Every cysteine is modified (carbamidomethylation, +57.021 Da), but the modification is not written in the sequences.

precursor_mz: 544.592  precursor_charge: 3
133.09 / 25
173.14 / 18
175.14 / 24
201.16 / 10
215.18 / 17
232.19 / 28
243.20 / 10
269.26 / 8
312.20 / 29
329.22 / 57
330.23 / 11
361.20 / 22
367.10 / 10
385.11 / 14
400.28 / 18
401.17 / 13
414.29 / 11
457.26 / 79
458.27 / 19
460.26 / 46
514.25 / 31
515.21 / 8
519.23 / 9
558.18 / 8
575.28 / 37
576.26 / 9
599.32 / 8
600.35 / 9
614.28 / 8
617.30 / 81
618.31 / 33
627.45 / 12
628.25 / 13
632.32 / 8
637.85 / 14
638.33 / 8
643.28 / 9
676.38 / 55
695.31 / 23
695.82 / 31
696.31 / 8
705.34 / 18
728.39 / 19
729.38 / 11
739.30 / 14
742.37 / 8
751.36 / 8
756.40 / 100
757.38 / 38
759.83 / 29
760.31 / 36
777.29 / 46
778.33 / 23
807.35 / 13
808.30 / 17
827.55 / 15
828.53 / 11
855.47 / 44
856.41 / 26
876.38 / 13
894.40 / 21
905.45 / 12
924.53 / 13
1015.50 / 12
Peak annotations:
m/z 756.40: b6
m/z 617.30: y6
m/z 457.26: y5
m/z 329.22: y3
m/z 777.29: y7
m/z 855.47: b7
m/z 757.38: b6 13C
m/z 760.31: y13²⁺
m/z 618.31: y6 13C
m/z 695.82: y12²⁺
m/z 514.25: b4
m/z 312.20: y3-NH3
m/z 232.19: y2
m/z 856.41: b7 13C
m/z 175.14: y1
m/z 778.33: y7 13C
m/z 458.27: y5 13C
m/z 728.39: a6
m/z 400.28: y4
m/z 215.18: a2
m/z 637.85: y11²⁺
m/z 876.38: y8
m/z 1015.50: b8
m/z 627.45: b5
m/z 243.20: b2
m/z 643.28: b11-H2O²⁺
m/z 515.21: b4 13C
m/z 599.32: y6-H2O or a5
Sequence: LEDRLEVCCGAPGR
Confidence: 99%
Modified residues: only the fixed ones
Theoretical neutral mass: 1630.7556 Da
Source protein: Lysozyme (Tery_4180, Q10X39)
Location: 282-295
Organism: Trichodesmium erythraeum
Precursor neutral mass: 1630.754 Da

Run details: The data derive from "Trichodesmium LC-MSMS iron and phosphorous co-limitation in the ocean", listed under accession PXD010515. Species sampled: Trichodesmium erythraeum IMS101. Sample details: strain: IMS101. The proteins underwent trypsin digestion. The measurements were made on Orbitrap Fusion. Fragments were measured at unit resolution, so match them within 0.5 m/z.